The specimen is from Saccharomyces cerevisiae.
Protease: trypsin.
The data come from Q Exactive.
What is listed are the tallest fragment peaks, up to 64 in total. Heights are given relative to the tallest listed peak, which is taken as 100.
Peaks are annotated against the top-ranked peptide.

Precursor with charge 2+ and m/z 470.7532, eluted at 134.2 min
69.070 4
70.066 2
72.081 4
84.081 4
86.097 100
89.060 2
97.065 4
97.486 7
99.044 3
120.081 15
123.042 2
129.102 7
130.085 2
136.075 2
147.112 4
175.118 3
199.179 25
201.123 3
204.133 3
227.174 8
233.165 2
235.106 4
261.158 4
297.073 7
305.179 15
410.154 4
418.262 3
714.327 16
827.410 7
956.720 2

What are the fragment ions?
84.081 (imm. K-NH3) | 86.097 (imm. L/I) | 120.081 (imm. F) | 129.102 (y1-H2O) | 130.085 (y1-NH3) | 147.112 (y1) | 199.179 (a2) | 201.123 (y4-NH3^2+) | 204.133 (y2) | 227.174 (b2) | 233.165 (int(FI-CO)) | 261.158 (int(FI)) | 297.073 (int(C[+45.9877]F)) | 305.179 (y3) | 410.154 (int(LC[+45.9877]F)) | 418.262 (y4) | 714.327 (y6) | 827.410 (y7)

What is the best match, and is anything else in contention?
- ILC[+45.9877]FITGK: 99%